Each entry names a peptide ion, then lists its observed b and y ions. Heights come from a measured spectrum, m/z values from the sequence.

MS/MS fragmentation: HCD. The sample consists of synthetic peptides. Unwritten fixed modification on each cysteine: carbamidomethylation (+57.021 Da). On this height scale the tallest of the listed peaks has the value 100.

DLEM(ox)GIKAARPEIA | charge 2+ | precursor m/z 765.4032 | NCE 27
1301.688 [3] <y12>, 1172.646 [8] <y11>, 1101.572 [14] <b10>, 1025.610 [47] <y10>, 968.589 [14] <y9>, 945.471 [6] <b9>
874.434 [9] <b8>, 855.505 [100] <y8>, 803.397 [3] <b7>, 727.410 [86] <y7>, 720.879 [41] <b13^2>, 707.890 [56] <y13^2>
675.302 [17] <b6>, 664.337 [30] <b12^2>, 656.373 [35] <y6>, 651.348 [53] <y12^2>, 586.826 [70] <y11^2>, 585.336 [21] <y5>
562.218 [23] <b5>, 551.290 [10] <b10^2>, 513.309 [6] <y10^2>, 505.196 [14] <b4>, 429.234 [23] <y4>, 428.256 [2] <y8^2>
358.161 [30] <b3>, 229.118 [26] <b2>, 203.139 [5] <y2>

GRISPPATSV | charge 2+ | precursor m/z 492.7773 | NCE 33
867.468 [16] <b9>, 780.436 [53] <b8>, 679.389 [100] <b7>, 608.352 [3] <b6>, 571.309 [9] <y6>, 511.299 [9] <b5>
474.256 [2] <y5>, 434.238 [2] <b9^2>, 414.246 [42] <b4>, 390.722 [12] <b8^2>, 340.198 [10] <b7^2>, 327.214 [3] <b3>
306.166 [8] <y3>, 304.679 [33] <b6^2>, 256.153 [51] <b5^2>, 214.130 [5] <b2>, 205.118 [83] <y2>, 118.086 [25] <y1>

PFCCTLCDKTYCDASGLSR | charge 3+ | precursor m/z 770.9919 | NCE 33
1532.647 [29] <y13>, 1372.616 [26] <y12>, 1257.589 [33] <y11>, 1129.494 [95] <y10>, 1107.458 [23] <y18^2>, 1054.379 [9] <b8>
1033.924 [53] <y17^2>, 1028.447 [97] <y9>, 1025.412 [16] <b17^2>, 953.908 [29] <y16^2>, 873.893 [21] <y15^2>, 865.383 [100] <y8>
823.369 [23] <y14^2>, 779.321 [10] <b6>, 766.827 [30] <y13^2>, 705.353 [55] <y7>, 642.265 [8] <b10^2>, 629.298 [11] <y11^2>
590.326 [86] <y6>, 519.289 [27] <y5>, 432.257 [20] <y4>, 405.159 [42] <b3>, 262.151 [18] <y2>, 245.128 [63] <b2>
175.119 [33] <y1>

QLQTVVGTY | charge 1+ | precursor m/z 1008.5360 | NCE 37
570.325 [3] <b5>, 538.287 [3] <y5>, 471.256 [26] <b4>, 370.208 [61] <b3>, 340.150 [4] <y3>, 283.129 [11] <y2>
242.150 [100] <b2>, 182.081 [16] <y1>

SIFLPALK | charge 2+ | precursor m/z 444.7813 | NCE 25
801.523 [1] <y7>, 688.439 [100] <y6>, 541.371 [11] <y5>, 461.276 [1] <b4>, 428.287 [33] <y4>, 401.265 [1] <y7^2>
348.192 [4] <b3>, 344.723 [2] <y6^2>, 331.234 [1] <y3>, 260.197 [2] <y2>, 214.647 [1] <y4^2>, 201.123 [22] <b2>
147.113 [1] <y1>

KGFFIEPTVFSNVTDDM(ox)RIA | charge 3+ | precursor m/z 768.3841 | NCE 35
1367.699 [4] <b12>, 1253.656 [5] <b11>, 1166.625 [11] <b10>, 1137.521 [10] <y10>, 1050.488 [12] <y9>, 1019.556 [74] <b9>
936.445 [17] <y8>, 920.488 [48] <b8>, 837.377 [100] <y7>, 736.329 [35] <y6>, 733.888 [6] <b13^2>, 722.387 [64] <b6>
627.332 [4] <b11^2>, 621.302 [23] <y5>, 593.345 [25] <b5>, 506.276 [37] <y4>, 480.261 [14] <b4>, 460.747 [6] <b8^2>
361.697 [4] <b6^2>, 359.240 [11] <y3>, 333.192 [5] <b3>, 203.139 [7] <y2>, 186.124 [13] <b2>

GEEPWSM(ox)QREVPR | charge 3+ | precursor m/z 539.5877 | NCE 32
715.846 [21] <y11^2>, 651.325 [100] <y10^2>, 602.798 [41] <y9^2>, 509.759 [43] <y8^2>, 500.283 [2] <y4>, 466.243 [6] <y7^2>
392.725 [3] <y6^2>, 371.240 [4] <y3>, 328.696 [1] <y5^2>, 316.114 [4] <b3>, 272.172 [3] <y2>, 187.071 [40] <b2>
175.119 [2] <y1>

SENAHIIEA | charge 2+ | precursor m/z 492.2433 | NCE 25
896.447 [2] <y8>, 894.432 [44] <b8>, 767.405 [38] <y7>, 765.389 [100] <b7>, 652.305 [64] <b6>, 582.325 [6] <y5>
539.221 [21] <b5>, 448.727 [1] <y8^2>, 447.719 [30] <b8^2>, 445.266 [1] <y4>, 402.162 [2] <b4>, 383.198 [11] <b7^2>
332.182 [4] <y3>, 331.125 [3] <b3>, 326.656 [10] <b6^2>, 219.098 [23] <y2>, 217.082 [40] <b2>

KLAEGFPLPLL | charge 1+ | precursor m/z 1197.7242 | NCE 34
1069.629 [1] <y10>, 1066.630 [15] <b10>, 956.545 [1] <y9>, 953.545 [4] <b9>, 885.508 [1] <y8>, 856.493 [74] <b8>
756.465 [2] <y7>, 743.409 [16] <b7>, 699.444 [9] <y6>, 646.356 [76] <b6>, 552.376 [29] <y5>, 499.287 [6] <b5>
455.323 [5] <y4>, 442.266 [9] <b4>, 342.239 [100] <y3>, 313.223 [5] <b3>, 245.186 [5] <y2>, 242.186 [6] <b2>
132.102 [1] <y1>

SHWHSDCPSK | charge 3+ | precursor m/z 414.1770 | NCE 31
910.326 [20] <b7>, 830.346 [17] <y7>, 750.295 [16] <b6>, 693.287 [58] <y6>, 606.255 [24] <y5>, 548.236 [8] <b4>
508.716 [19] <y8^2>, 491.228 [44] <y4>, 455.667 [39] <b7^2>, 415.677 [35] <y7^2>, 411.178 [28] <b3>, 375.651 [29] <b6^2>
331.198 [55] <y3>, 318.138 [6] <b5^2>, 274.622 [31] <b4^2>, 234.145 [24] <y2>, 225.098 [100] <b2>, 147.113 [65] <y1>

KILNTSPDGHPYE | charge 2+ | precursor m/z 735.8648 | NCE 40
1229.543 [5] <y11>, 1116.459 [6] <y10>, 1063.553 [8] <b10>, 1002.416 [5] <y9>, 926.494 [9] <b9>, 901.369 [8] <y8>
869.473 [3] <b8>, 814.337 [24] <y7>, 717.284 [2] <y6>, 657.393 [6] <b6>, 602.257 [11] <y5>, 570.361 [3] <b5>
545.235 [7] <y4>, 532.280 [4] <b10^2>, 469.313 [3] <b4>, 408.177 [100] <y3>, 407.672 [2] <y7^2>, 355.270 [19] <b3>
311.124 [91] <y2>, 242.186 [16] <b2>, 148.060 [8] <y1>

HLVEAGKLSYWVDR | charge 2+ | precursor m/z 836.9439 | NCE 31
1535.822 [7] <y13>, 1498.769 [5] <b13>, 1422.738 [58] <y12>, 1383.742 [1] <b12>, 1323.669 [36] <y11>, 1284.674 [2] <b11>
1194.627 [25] <y10>, 1123.589 [26] <y9>, 1066.568 [6] <y8>, 938.473 [20] <y7>, 935.531 [2] <b9>, 848.499 [3] <b8>
825.389 [15] <y6>, 768.414 [19] <y13^2>, 738.357 [6] <y5>, 735.415 [6] <b7>, 711.872 [14] <y12^2>, 662.338 [3] <y11^2>
607.320 [5] <b6>, 597.817 [3] <y10^2>, 575.294 [6] <y4>, 562.298 [2] <y9^2>, 550.298 [14] <b5>, 479.261 [19] <b4>
389.214 [4] <y3>, 350.219 [28] <b3>, 290.146 [3] <y2>, 251.150 [100] <b2>, 175.119 [34] <y1>

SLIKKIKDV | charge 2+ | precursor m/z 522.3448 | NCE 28
926.603 [2] <b8>, 843.566 [69] <y7>, 811.576 [16] <b7>, 730.482 [94] <y6>, 683.481 [38] <b6>, 602.387 [53] <y5>
570.397 [20] <b5>, 478.829 [23] <y8^2>, 474.292 [16] <y4>, 463.805 [97] <b8^2>, 442.302 [3] <b4>, 422.287 [100] <y7^2>
406.292 [86] <b7^2>, 365.745 [7] <y6^2>, 361.208 [27] <y3>, 314.207 [17] <b3>, 233.113 [39] <y2>, 201.123 [82] <b2>
118.086 [6] <y1>